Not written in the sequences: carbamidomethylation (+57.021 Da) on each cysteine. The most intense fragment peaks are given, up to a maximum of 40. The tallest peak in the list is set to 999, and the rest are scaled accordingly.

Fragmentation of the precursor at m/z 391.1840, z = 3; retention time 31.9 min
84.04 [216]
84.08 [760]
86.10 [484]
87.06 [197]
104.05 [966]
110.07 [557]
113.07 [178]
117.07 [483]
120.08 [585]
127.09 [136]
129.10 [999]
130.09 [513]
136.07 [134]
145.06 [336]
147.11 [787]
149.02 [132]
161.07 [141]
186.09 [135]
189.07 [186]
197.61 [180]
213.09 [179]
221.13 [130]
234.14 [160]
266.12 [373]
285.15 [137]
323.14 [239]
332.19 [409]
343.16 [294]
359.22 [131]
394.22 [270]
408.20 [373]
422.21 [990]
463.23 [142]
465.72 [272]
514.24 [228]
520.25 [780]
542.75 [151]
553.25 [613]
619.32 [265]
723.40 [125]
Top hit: SGPDFRDYSK - near certain
PTMs: none; Molecular formula: C51H74N14O18; Calculated monoisotopic mass: 1170.5306 Da; Error: -0.3 ppm; Backbone bonds with an ion: 6 of 9; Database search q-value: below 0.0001; From protein: Keratin 18a, tandem duplicate 1 (LOC115585319, A0A671U6B7); Protein positions: 120-129; Observed mass: 1170.530 Da; Order not fixed by the main ion series: F5-Y8
Explained peaks: 129.10 (y1-H2O) | 147.11 (y1) | 84.08 (immonium K-NH3) | 120.08 (immonium F) | 130.09 (y1-NH3) | 117.07 (a2) | 408.20 (y6^2) | 145.06 (b2) | 343.16 (y8^3) | 465.72 (y7^2) | 514.24 (y8^2) | 234.14 (y2) | 542.75 (y9^2) | 136.07 (immonium Y)

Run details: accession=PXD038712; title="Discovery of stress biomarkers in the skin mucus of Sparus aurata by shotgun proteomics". The sample is from Sparus aurata. Experimental condition: material: skin mucus; treatment: hypoxia. The digesting enzyme was trypsin. Instrument of acquisition: Q Exactive.